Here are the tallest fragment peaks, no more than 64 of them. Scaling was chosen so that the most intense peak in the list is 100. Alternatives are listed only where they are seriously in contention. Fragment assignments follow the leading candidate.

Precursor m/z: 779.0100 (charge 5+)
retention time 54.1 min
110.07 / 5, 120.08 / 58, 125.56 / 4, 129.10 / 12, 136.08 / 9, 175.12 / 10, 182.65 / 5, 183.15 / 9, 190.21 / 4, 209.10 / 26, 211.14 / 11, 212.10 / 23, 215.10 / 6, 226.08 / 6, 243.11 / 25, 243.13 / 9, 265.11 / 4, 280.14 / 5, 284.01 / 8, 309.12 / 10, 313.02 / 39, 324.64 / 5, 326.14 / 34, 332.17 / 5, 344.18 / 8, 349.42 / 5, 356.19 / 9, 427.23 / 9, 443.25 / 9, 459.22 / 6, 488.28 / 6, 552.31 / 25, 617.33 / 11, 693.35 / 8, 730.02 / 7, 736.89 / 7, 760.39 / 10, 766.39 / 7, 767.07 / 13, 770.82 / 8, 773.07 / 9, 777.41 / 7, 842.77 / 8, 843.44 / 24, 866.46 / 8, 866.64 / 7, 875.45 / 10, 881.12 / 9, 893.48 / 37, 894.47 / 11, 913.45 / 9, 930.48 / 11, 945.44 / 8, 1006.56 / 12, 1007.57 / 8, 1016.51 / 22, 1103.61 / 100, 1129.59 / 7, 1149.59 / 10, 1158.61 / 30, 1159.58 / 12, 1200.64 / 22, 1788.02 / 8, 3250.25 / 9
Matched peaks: 110.07 = imm. H, 120.08 = imm. F, 136.08 = imm. Y, 175.12 = y1, 183.15 = internal PL-CO, 209.10 = b2, 211.14 = internal PL, 212.10 = internal PN, 243.13 = internal LE, 280.14 = b3, 326.14 = internal PNN, 488.28 = y4, 552.31 = y9²⁺, 617.33 = y5, 736.89 = b13²⁺, 842.77 = b23³⁺, 893.48 = y7, 1006.56 = y8, 1103.61 = y9, 1149.59 = b21-NH3²⁺, 1200.64 = y21-H2O²⁺
Candidates, best first:
1) AHAETSKMKVLEFLAKVNDTTPNNFPLLYEEALR picked at isotope +1 (80%)
2) AHAETSKMKVLEFLAKVN(+0.98)DTTPNNFPLLYEEALR (10%)
Protein match: Melanoma-associated antigen B4 (MAGEB4, O15481) | Location: 276-309

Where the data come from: The analysed material came from Homo sapiens. The proteins had been digested by trypsin. The experiment used HCD for fragmentation.